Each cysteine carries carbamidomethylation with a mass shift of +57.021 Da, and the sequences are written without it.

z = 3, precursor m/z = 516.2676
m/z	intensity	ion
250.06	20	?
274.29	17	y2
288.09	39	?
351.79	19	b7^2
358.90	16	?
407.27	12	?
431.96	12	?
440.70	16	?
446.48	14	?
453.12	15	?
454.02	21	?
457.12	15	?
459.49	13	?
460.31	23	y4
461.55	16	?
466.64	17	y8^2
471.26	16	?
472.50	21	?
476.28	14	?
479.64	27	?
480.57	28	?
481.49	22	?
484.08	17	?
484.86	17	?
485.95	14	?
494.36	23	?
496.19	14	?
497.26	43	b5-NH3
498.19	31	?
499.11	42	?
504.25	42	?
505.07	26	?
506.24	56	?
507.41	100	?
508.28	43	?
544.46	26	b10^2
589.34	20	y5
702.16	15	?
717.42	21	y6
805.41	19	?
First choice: KSNAITSQQEADVR 0.90
Modifications: none
Theoretical neutral mass: 1545.7747 Da
Precursor mass error: +4.0 ppm
Cleavages seen: 6 of 13
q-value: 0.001
From protein: Orotidine 5'-phosphate decarboxylase (LINF_160010700, A0A6L0X0X4)
Location: 433-446
Precursor neutral mass: 1545.781 Da

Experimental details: The sample originates from Leishmania infantum. The sample: material: promastigote cells; genotype: 3xmyc-mCherry::CUL1 tagged; treatment: anti-myc pull-down, bait CUL1; extract: anti-myc immunoprecipitate, on-bead tryptic digest. The proteins had been digested by trypsin. Tandem mass spectra were obtained on LTQ Orbitrap Velos by means of CID fragmentation. Fragment masses are of low resolution, good to about 0.5 m/z.